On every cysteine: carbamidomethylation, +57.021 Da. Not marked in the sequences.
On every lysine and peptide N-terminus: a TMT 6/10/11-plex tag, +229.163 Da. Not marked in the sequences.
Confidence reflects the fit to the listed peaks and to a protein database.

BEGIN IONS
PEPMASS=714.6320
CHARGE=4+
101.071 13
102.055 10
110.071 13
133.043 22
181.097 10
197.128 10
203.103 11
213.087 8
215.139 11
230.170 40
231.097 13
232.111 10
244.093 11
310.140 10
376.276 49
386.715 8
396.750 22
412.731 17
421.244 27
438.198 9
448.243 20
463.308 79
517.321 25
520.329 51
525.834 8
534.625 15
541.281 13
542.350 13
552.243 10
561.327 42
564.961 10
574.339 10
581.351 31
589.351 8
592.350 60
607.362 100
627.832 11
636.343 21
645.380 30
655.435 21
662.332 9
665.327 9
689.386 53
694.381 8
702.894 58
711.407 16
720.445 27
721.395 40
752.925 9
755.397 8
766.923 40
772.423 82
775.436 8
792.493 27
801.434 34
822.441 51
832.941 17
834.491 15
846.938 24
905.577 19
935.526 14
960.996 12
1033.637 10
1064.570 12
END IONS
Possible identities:
1. LAQIHIQQQDQCVEITEESK (99%)
Mods: only the fixed ones; Chemical formula: C116[13C]8H205N31[15N]2O41S; Calculated monoisotopic mass: 2854.4901 Da; Mass error: +3.1 ppm; Intensity explained: 55%; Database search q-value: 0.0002
Interpreted peaks: 101.071 imm. Q, 102.055 imm. E, 110.071 imm. H, 133.043 imm. C(cam), 197.128 int. IT-H2O, 203.103 int. TE-CO, 213.087 int. TE-H2O, 215.139 int. IT, 230.170 intact tag, 231.097 int. TE, 244.093 int. QD, 376.276 y1, 396.750 b5^2, 463.308 y2, 517.321 b7^2, 542.350 b3, 574.339 y3-H2O, 581.351 b8^2, 592.350 y3, 645.380 b9^2, 655.435 b4, 662.332 y9^2, 694.381 b10-NH3^2, 702.894 b10^2, 721.395 y4, 766.923 b11^2, 792.493 b5, 822.441 y5, 846.938 b12^2, 905.577 b6, 935.526 y6, 960.996 b14^2, 1033.637 b7, 1064.570 y7

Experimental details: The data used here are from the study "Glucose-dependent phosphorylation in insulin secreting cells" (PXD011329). Sample organism: Rattus norvegicus. Sample conditions: strain: INS-1E; material: cell lysate; medium: Krebs-Ringer bicarbonate HEPES buffer; extract: TiO2 phosphopeptide-enriched; multiplexed conditions: high glucose 16.7 mM and low glucose 2.5 mM at 5, 30 and 60 min. The digest was prepared with trypsin. Instrument of acquisition: LTQ Orbitrap Elite.